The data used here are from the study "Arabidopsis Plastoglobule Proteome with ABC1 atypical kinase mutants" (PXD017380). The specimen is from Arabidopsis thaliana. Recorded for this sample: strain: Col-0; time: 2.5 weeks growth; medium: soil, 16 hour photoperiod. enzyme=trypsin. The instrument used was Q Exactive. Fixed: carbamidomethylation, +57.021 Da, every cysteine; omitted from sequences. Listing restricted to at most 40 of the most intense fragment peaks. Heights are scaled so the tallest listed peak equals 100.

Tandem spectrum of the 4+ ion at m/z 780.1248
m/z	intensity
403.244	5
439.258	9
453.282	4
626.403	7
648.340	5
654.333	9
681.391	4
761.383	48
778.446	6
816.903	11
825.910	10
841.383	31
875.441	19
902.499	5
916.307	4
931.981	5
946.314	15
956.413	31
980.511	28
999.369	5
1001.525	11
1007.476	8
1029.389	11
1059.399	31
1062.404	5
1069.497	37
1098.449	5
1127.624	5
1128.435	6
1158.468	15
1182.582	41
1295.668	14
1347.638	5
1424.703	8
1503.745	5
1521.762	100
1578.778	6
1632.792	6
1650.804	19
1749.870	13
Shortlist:
1. YAAISQDSGLVPIVEPEILLDGEHDIDR + an iron(III) ion in place of three protons (+52.911 Da) (site open) (0.40)
Measured neutral mass: 3116.470 Da
Assignments:
403.244	5	n/a
439.258	9	internal PIVE
453.282	4	n/a
626.403	7	n/a
648.340	5	y11++
654.333	9	n/a
681.391	4	n/a
761.383	48	y13++
778.446	6	n/a
816.903	11	y14-H2O++
825.910	10	y14++
841.383	31	y7
875.441	19	y15++
902.499	5	n/a
916.307	4	n/a
931.981	5	y16++
946.314	15	b9
956.413	31	y8
980.511	28	y17++
999.369	5	n/a
1001.525	11	n/a
1007.476	8	n/a
1029.389	11	n/a
1059.399	31	b10
1062.404	5	n/a
1069.497	37	y9
1098.449	5	n/a
1127.624	5	n/a
1128.435	6	n/a
1158.468	15	b11
1182.582	41	y10
1295.668	14	y11
1347.638	5	n/a
1424.703	8	y12
1503.745	5	y13-H2O
1521.762	100	y13
1578.778	6	n/a
1632.792	6	y14-H2O
1650.804	19	y14
1749.870	13	y15